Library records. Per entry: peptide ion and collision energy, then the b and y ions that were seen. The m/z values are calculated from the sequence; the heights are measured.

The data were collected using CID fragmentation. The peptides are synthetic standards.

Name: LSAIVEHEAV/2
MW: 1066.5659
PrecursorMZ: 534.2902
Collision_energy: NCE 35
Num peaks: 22
189.123 25 y2
201.123 97 b2
272.160 108 b3
318.166 16 y3
342.172 6 y6²⁺
375.711 23 b7²⁺
385.245 168 b4
434.232 59 y8²⁺
440.232 154 b8²⁺
455.225 121 y4
475.751 999 b9²⁺
477.748 21 y9²⁺
484.313 165 b5
584.267 239 y5
613.356 50 b6
683.336 648 y6
750.414 111 b7
796.420 210 y7
867.457 351 y8
879.457 131 b8
950.494 589 b9
954.489 81 y9

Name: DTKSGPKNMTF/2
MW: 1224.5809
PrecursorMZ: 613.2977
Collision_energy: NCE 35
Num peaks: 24
217.082 28 b2
245.119 18 b5²⁺
267.134 105 y2
345.177 36 b3
369.186 16 y6²⁺
398.174 21 y3
432.209 75 b4
441.213 28 y8²⁺
480.234 45 b9²⁺
489.230 86 b5
505.260 253 y9²⁺
530.758 336 b10²⁺
555.784 999 y10²⁺
586.283 111 b6
640.312 20 y5
714.378 117 b7
737.365 111 y6
794.387 173 y7
828.421 49 b8
881.419 328 y8
959.461 155 b9
1009.514 26 y9
1060.509 70 b10
1110.561 1 y10

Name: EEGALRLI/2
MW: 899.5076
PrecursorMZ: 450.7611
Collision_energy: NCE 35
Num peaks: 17
132.102 74 y1
245.186 185 y2
257.689 3 y4²⁺
259.092 79 b2
293.208 2 y5²⁺
316.114 3 b3
321.719 150 y6²⁺
385.214 66 b7²⁺
387.151 30 b4
401.287 860 y3
500.235 20 b5
514.371 999 y4
585.408 38 y5
642.430 269 y6
656.336 27 b6
769.420 59 b7
771.472 3 y7

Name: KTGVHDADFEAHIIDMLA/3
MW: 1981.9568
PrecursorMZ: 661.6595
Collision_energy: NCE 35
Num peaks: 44
203.139 14 y2
230.150 2 b2
262.153 2 b5²⁺
287.171 1 b3
319.666 2 b6²⁺
334.180 7 y3
355.185 5 b7²⁺
386.240 2 b4
412.698 5 b8²⁺
442.239 3 y8²⁺
449.206 10 y4
486.233 6 b9²⁺
506.760 3 y9²⁺
523.299 7 b5
550.754 105 b10²⁺
562.291 11 y5
580.294 12 y10²⁺
586.273 15 b11²⁺
637.808 16 y11²⁺
638.326 16 b6
654.802 1 b12²⁺
673.326 4 y12²⁺
675.375 5 y6
709.363 6 b7
711.344 18 b13²⁺
767.886 99 b14²⁺
799.369 6 y14²⁺
812.433 13 y7
824.390 8 b8
825.400 179 b15²⁺
877.414 14 y16²⁺
883.471 25 y8
890.920 999 b16²⁺
927.938 24 y17²⁺
947.462 433 b17²⁺
971.458 3 b9
1012.513 3 y9
1100.501 2 b10
1159.582 3 y10
1171.538 1 b11
1274.609 1 y11
1308.597 1 b12
1345.646 1 y12
1421.681 1 b13

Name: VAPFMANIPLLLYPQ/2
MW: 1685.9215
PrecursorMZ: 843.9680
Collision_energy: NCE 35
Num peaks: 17
244.129 544 y2
407.193 676 y3
520.277 369 y4
617.312 66 b6
633.361 294 y5
731.354 619 b7
746.445 128 y6
956.582 190 y8
1054.575 180 b10
1070.625 36 y9
1141.662 79 y10
1167.659 69 b11
1272.702 252 y11
1280.744 639 b12
1419.771 154 y12
1443.807 999 b13
1540.860 366 b14

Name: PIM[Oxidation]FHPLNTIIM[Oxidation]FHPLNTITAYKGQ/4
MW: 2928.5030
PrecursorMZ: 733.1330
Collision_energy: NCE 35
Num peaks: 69
211.144 3 b2
248.132 7 y4²⁺
321.657 8 b5²⁺
332.193 48 y3
334.174 50 y6²⁺
358.180 53 b3
370.183 24 b6²⁺
390.716 22 y7²⁺
426.725 112 b7²⁺
441.240 13 y8²⁺
448.242 10 y12³⁺
483.747 78 b8²⁺
495.256 186 y4
497.265 22 y13³⁺
498.261 6 y9²⁺
505.248 63 b4
534.271 112 b9²⁺
546.277 25 y14³⁺
566.293 212 y5
575.627 97 b14³⁺
590.813 105 b10²⁺
603.330 108 y11²⁺
607.977 14 b15³⁺
642.307 252 b5
645.672 651 b16³⁺
647.355 101 b11²⁺
655.349 61 y17³⁺
667.341 999 y6
671.859 85 y12²⁺
717.369 423 b18³⁺
720.873 119 b12²⁺
739.360 38 b6
755.064 58 b19³⁺
763.408 75 y20³⁺
780.425 62 y7
788.746 237 b20³⁺
794.407 33 b13²⁺
809.095 48 y21³⁺
818.911 127 y14²⁺
852.444 75 b7
858.118 81 y22³⁺
862.936 135 b14²⁺
875.453 344 y15²⁺
881.473 90 y8
907.129 325 y23³⁺
909.478 19 b23³⁺
911.463 73 b15²⁺
928.485 134 b24³⁺
931.995 102 y16²⁺
944.824 93 y24³⁺
966.487 40 b8
968.005 169 b16²⁺
982.519 80 y17²⁺
995.516 41 y9
1039.541 277 y18²⁺
1067.534 232 b9
1075.550 459 b18²⁺
1108.600 19 y10
1132.092 100 b19²⁺
1144.609 14 y20²⁺
1180.618 31 b10
1182.616 24 b20²⁺
1205.652 40 y11
1286.673 7 y22²⁺
1293.702 13 b11
1342.711 5 y12
1363.714 2 b23²⁺
1440.738 2 b12
1587.806 2 b13

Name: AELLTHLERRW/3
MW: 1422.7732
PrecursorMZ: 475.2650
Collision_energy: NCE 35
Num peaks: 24
181.103 1 y2²⁺
201.087 307 b2
205.097 32 y1
259.153 38 y3²⁺
314.171 107 b3
323.675 11 y4²⁺
333.184 3 b6²⁺
361.198 5 y2
380.217 20 y5²⁺
427.255 21 b4
448.746 127 y6²⁺
454.248 18 b8²⁺
499.270 550 y7²⁺
517.299 31 y3
528.303 8 b5
532.298 1 b9²⁺
555.812 999 y8²⁺
610.349 30 b10²⁺
646.342 2 y4
665.362 2 b6
676.875 143 y10²⁺
778.446 2 b7
896.485 1 y6
907.488 6 b8

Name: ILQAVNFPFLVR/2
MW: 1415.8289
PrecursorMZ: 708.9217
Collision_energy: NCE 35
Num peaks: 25
227.175 37 b2
274.187 62 y2
355.234 137 b3
387.271 35 y3
389.734 1 y6²⁺
426.271 163 b4
446.756 3 y7²⁺
525.340 307 b5
531.808 8 y9²⁺
534.340 44 y4
595.838 465 y10²⁺
631.393 717 y5
639.382 156 b6
652.380 91 y11²⁺
778.461 426 y6
786.451 219 b7
883.504 16 b8
892.504 999 y7
991.572 329 y8
1030.572 19 b9
1062.609 332 y9
1143.656 54 b10
1190.668 75 y10
1242.724 135 b11
1303.752 1 y11